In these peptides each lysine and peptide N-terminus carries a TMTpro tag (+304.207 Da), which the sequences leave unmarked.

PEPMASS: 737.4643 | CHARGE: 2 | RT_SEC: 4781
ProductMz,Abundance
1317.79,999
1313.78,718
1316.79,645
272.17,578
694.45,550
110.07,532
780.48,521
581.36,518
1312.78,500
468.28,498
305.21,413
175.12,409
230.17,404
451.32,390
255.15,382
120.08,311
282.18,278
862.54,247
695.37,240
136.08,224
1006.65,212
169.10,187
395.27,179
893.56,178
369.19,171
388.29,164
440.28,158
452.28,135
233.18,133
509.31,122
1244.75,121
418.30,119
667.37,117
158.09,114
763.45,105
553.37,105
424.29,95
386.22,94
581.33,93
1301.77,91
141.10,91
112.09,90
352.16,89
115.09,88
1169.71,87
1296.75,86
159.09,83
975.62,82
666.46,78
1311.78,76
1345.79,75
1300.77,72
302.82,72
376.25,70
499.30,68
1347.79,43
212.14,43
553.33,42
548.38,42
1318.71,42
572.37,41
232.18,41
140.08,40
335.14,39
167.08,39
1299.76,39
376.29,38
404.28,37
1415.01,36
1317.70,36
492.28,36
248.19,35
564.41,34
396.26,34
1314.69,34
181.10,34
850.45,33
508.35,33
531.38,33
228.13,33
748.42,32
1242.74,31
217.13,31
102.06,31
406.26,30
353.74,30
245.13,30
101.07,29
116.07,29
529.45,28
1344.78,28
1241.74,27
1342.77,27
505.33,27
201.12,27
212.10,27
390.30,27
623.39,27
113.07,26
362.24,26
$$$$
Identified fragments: 112.09 -> imm. R-NH3, 136.08 -> imm. Y, 158.09 -> y1-NH3, 175.12 -> y1, 255.15 -> y2-NH3, 272.17 -> y2, 282.18 -> internal LPA, 305.21 -> cleaved tag, 369.19 -> y3-NH3, 386.22 -> y3, 395.27 -> internal LLPA, 440.28 -> a1, 468.28 -> b1, 499.30 -> y4, 509.31 -> internal PAILN, 553.37 -> a2, 581.36 -> b2, 666.46 -> a3, 694.45 -> b3, 763.45 -> y7-NH3, 780.48 -> y7, 862.54 -> b5, 893.56 -> y8, 975.62 -> b6, 1006.65 -> y9
Candidates: {"YLLPAILNPR": "99%"}
Modifications: only the fixed ones | Molecular formula: C64[13C]7H117N15[15N]2O16 | Mass error: +6.8 ppm | Neutral mass: 1472.914 Da | Order not shown by the fragments: P4-A5

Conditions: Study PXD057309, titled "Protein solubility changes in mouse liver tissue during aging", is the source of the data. The sample was sourced from Mus musculus. The digest was prepared with trypsin. Measured on Orbitrap Exploris 480 (HCD).